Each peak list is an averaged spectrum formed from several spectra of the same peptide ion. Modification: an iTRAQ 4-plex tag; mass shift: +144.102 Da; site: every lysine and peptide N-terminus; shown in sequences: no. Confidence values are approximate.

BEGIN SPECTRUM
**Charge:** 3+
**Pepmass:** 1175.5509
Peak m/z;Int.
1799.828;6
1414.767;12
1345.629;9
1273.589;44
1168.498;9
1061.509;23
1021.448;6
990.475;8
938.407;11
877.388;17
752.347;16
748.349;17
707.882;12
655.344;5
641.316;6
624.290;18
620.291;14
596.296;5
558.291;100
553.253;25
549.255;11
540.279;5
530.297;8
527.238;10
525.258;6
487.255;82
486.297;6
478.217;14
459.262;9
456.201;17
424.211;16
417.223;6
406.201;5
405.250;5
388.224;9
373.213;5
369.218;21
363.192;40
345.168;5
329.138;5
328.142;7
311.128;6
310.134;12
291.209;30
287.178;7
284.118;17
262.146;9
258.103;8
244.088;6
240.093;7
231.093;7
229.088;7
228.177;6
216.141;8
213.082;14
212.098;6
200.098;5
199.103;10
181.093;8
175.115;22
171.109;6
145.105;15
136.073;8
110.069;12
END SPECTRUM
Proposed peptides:
1. AAEAAPPTQEAQGETEPTEQAPDALEQAADTSR 0.99
Modifications: only the fixed ones
Formula: C142[13C]3H230N41[15N]O60
Matched intensity: 75%
Order taken from the database: E3-A4, P7-E16, P17-A21, P22-D23
Fragment annotation: y1+ at 175.115; y2+ at 262.146; y3+ at 363.192; y4+ at 478.217; y5+ at 549.255; y6+ at 620.291; y7+ at 748.349; y8+ at 877.388; y9+ at 990.475; y10+ at 1061.509; y12+ at 1273.589; y17+ at 1799.828; b1+ at 216.141; b2+ at 287.178; b4+ at 487.255; b5+ at 558.291; b6+ at 655.344; b5-H2O+ at 540.279; a3+ at 388.224; a4+ at 459.262; a5+ at 530.297; internal PT-CO at 171.109; internal PT-H2O at 181.093; internal PT at 199.103; internal AQ at 200.098; internal PD at 213.082; internal ET at 231.093; internal QE-H2O at 240.093; internal QE at 258.103; internal APD at 284.118; internal TEP-H2O at 310.134; internal QEA-H2O at 311.128; internal TEP at 328.142; internal QEA at 329.138; internal PPTQ at 424.211; internal PTQE at 456.201; internal PTQEA at 527.238; internal PPTQE at 553.253; internal PPTQEA at 624.290; whole tag at 145.105

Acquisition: Derived from Plasmodium falciparum. Acquired with HCD fragmentation.